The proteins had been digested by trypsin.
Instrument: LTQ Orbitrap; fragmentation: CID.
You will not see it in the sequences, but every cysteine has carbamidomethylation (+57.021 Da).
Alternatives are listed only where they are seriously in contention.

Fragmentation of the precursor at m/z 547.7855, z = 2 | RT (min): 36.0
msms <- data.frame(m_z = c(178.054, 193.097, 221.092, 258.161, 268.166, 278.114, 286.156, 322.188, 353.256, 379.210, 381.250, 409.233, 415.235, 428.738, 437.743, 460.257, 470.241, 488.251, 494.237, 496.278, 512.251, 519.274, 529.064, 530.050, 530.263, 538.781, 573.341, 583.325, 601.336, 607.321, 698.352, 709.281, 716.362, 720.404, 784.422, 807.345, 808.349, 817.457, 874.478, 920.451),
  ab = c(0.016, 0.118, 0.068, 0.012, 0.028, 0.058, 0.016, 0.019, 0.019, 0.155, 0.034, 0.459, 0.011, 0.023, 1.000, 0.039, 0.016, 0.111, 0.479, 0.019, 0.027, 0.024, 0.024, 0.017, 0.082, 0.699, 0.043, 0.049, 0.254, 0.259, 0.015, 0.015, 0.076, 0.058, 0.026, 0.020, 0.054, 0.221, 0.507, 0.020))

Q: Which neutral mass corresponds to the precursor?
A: 1093.556 Da, i.e. (m/z − 1.00728) × 2.

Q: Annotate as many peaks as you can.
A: {"y2 +FR": 322.188, "y3 +G": 379.210, "y4 +D": 494.237, "y5 +L": 607.321, "y6 +L": 720.404, "y7 +P": 817.457, "y7^2+": 409.233, "y8 +G": 874.478, "y8^2+": 437.743, "y9^2+ +Y": 519.274, "b2 +GY": 221.092, "b3 +G": 278.114, "b5 +PL": 488.251, "b6 +L": 601.336, "b7 +D": 716.362, "b9 +GF": 920.451, "y8-H2O^2+": 428.738, "b5-H2O": 470.241, "b6-H2O": 583.325, "b7-H2O": 698.352, "a2": 193.097, "a5": 460.257, "a6": 573.341, "precursor-H2O^2+": 538.781, "GPL internal": 268.166, "GPLL internal": 381.250, "PLLDG internal": 496.278}

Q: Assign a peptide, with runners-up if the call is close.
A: GYGPLLDGFR
Estimated confidence: 99%
Also possible: -

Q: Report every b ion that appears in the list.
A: b2, b3, b5, b6, b7 and b9.

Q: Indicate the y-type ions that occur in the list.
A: y2, y3, y4, y5, y6, y7, y8 and y9.

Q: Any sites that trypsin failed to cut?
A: Missed cleavages: none.